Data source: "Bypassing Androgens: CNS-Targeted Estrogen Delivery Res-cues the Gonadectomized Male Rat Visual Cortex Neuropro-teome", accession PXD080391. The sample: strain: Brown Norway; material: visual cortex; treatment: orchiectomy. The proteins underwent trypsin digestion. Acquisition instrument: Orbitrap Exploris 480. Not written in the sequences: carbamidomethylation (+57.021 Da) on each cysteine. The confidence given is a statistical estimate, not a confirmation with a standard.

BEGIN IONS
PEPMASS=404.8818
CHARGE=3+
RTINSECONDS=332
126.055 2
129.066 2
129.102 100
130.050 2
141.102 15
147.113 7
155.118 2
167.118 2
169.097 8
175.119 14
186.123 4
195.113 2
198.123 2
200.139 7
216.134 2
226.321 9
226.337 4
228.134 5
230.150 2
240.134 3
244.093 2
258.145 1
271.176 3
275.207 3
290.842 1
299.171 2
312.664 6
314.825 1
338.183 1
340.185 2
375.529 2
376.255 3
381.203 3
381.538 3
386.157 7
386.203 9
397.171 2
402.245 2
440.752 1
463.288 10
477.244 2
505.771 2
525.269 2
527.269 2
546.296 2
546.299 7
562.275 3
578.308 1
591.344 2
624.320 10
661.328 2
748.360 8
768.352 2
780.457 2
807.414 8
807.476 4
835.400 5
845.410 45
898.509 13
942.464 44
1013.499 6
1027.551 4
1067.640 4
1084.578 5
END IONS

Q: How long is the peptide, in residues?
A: Residue count: 11.

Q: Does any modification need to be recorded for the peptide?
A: No, none to report.

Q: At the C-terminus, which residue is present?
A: It is arginine (R).

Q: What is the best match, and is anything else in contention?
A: AKAPPSDKQDR, probability 99%

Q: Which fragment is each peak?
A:
- y1, 175.119
- b2, 200.139
- b3, 271.176
- y8^3+, 314.825
- y10^3+, 381.203
- y10^3+ isotope, 381.538
- PPSD internal, 397.171
- PPSDK internal, 525.269
- y4, 546.299
- y5, 661.328
- y6, 748.360
- y7, 845.410
- y8, 942.464
- y9, 1013.499